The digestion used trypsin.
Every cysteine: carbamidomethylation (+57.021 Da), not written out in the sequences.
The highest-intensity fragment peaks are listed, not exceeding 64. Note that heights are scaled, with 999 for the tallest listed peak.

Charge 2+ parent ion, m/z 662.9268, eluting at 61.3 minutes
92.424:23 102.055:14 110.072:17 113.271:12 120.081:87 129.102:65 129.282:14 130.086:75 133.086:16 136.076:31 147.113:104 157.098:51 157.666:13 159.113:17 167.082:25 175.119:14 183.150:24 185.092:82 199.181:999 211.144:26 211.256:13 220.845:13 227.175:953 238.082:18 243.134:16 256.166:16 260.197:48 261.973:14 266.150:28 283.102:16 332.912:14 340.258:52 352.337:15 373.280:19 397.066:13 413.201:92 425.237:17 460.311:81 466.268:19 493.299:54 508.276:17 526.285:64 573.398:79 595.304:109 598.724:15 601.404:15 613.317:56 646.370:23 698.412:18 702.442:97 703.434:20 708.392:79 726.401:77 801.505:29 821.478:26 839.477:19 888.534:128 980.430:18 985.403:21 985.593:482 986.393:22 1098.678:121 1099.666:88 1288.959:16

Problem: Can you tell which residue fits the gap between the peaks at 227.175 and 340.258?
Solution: The spacing comes out at 113.083. That corresponds to leucine or isoleucine (L/I), residue mass 113.084.

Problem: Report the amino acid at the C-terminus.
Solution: K = lysine.

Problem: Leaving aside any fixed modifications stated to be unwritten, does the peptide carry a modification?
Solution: Negative.

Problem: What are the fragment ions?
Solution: 147.113 y1; 260.197 y2; 373.280 y3; 460.311 y4; 573.398 y5; 702.442 y6; 801.505 y7; 888.534 y8; 985.593 y9; 493.299 y9 2+; 1098.678 y10; 227.175 b2; 340.258 b3; 129.102 y1-H2O; 130.086 y1-NH3; 199.181 a2; 157.098 int(PS-CO); 167.082 int(PS-H2O); 183.150 int(LP-CO); 185.092 int(PS); 211.144 int(LP); 243.134 int(EL); 413.201 int(PSVE); 526.285 int(PSVEL); 613.317 int(PSVELS); 102.055 immonium E; 703.434 y6 iso1; 1099.666 y10 iso1

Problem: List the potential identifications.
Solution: IILPSVELSLIK
Conf.: very high

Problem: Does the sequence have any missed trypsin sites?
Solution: Missed cleavages: none.

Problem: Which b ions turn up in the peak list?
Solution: b2 and b3.

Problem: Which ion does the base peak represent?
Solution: The signal at m/z 199.181 is annotated a2: the first 2 residues (II), charge 1+, minus CO.

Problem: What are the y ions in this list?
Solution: y1, y2, y3, y4, y5, y6, y7, y8, y9 and y10.